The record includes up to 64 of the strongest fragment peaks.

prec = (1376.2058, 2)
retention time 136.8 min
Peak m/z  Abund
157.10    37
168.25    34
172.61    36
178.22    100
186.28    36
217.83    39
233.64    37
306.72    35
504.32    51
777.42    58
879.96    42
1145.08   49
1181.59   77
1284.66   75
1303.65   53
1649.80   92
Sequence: SPPPLC[Carbamidomethyl]RPLVSMDQAPVEC[Carbamidomethyl]ILLMK
Reliability: 60%
Other candidates: none found
Observed mass: 2750.397 Da
What each peak is:
157.10,a(2)
504.32,y(4)
777.42,y(6)
1284.66,y(11)-NH3
1649.80,b(15)

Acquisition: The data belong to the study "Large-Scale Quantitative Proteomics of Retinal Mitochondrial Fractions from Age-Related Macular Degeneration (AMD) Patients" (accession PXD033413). The sample analysed here came from Homo sapiens. Experimental condition: material: retinal pigment epithelium, organelle-enriched fraction; clinical group: early AMD (Minnesota Grading System stage 2). Protein cleavage by trypsin. Spectra were acquired on Orbitrap Fusion Lumos.